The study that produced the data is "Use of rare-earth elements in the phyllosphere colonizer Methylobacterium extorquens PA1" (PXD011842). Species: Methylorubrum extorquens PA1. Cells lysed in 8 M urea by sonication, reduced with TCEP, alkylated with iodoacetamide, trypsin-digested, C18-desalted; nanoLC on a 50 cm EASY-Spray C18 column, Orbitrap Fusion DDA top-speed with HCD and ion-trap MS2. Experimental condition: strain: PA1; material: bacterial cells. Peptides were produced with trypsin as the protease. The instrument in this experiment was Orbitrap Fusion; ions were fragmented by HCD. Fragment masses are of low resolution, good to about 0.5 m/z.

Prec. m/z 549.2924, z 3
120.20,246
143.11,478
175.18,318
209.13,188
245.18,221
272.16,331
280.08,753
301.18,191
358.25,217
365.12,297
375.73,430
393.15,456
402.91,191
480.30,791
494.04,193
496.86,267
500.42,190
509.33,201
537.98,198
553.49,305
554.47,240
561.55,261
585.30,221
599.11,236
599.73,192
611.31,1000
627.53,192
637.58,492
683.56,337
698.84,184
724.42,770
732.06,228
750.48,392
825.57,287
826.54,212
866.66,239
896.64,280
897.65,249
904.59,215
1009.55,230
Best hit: [Formyl]-HNIPFLATLMAHPR
How sure: 0.80
Other contenders: another sequence or form (0.20)
Measured neutral mass: 1644.855 Da
Matched peaks: 120.20 [imm(F)] | 175.18 [y1] | 272.16 [y2] | 280.08 [b2] | 365.12 [a3] | 375.73 [b6²⁺] | 393.15 [b3] | 480.30 [y4] | 509.33 [b9-H2O²⁺] | 611.31 [y5] | 627.53 [y11²⁺] | 724.42 [y6] | 732.06 [y13-H2O²⁺] | 750.48 [b6] | 825.57 [y7] | 896.64 [y8] | 1009.55 [y9]